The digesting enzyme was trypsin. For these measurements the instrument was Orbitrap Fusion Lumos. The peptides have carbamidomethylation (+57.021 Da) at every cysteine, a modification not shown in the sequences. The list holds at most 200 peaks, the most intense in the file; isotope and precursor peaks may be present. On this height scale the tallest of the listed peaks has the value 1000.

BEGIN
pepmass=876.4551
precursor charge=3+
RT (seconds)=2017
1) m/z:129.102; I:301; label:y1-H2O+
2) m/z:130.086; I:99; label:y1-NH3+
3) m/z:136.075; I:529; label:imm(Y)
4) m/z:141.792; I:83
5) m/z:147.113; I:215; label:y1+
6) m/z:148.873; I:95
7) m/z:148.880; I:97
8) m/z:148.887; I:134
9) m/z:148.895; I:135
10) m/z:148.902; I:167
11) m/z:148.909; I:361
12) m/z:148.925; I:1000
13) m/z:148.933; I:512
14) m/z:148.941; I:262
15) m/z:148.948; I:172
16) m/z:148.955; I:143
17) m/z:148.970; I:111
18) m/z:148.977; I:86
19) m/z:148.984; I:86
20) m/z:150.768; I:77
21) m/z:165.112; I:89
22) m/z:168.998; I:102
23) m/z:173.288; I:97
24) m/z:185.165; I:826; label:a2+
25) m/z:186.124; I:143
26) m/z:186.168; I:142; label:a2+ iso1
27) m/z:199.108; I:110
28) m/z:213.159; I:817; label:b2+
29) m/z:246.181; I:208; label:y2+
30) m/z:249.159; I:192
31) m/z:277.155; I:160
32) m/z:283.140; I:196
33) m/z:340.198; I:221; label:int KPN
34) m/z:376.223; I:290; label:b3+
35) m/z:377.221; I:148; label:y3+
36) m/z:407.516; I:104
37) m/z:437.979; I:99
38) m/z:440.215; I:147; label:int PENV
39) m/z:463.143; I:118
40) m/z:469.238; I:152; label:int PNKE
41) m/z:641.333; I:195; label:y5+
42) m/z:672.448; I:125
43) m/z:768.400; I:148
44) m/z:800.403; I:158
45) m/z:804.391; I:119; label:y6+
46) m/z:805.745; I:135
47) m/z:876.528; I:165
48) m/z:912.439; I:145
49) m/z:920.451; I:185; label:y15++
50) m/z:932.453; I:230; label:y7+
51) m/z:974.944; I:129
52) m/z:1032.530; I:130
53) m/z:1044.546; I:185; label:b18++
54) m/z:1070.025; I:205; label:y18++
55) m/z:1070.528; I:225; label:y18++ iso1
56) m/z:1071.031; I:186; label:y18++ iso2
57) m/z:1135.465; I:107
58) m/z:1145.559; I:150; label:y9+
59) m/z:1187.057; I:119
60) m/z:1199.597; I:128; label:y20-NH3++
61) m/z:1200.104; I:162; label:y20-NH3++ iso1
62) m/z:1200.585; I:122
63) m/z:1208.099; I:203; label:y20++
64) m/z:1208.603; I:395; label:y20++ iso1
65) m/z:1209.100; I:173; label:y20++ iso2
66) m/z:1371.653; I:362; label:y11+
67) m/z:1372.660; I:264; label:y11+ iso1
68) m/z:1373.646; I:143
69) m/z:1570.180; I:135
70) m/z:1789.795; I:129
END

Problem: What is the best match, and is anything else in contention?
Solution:
  IVYLNGKPNKEPENVQYTYMVK 0.99

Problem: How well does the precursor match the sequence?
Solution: With a calculated m/z of 876.4561, the error comes to -1.2 ppm.

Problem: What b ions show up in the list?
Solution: b2, b3 and b18.

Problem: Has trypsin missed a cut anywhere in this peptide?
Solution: Yes, 1; the enzyme did not cut after K10.

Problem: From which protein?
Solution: Signal peptidase I (CTI18_03305, A0A0S3UKA9), residues 270 to 291; number of other genes with the same peptide: 8.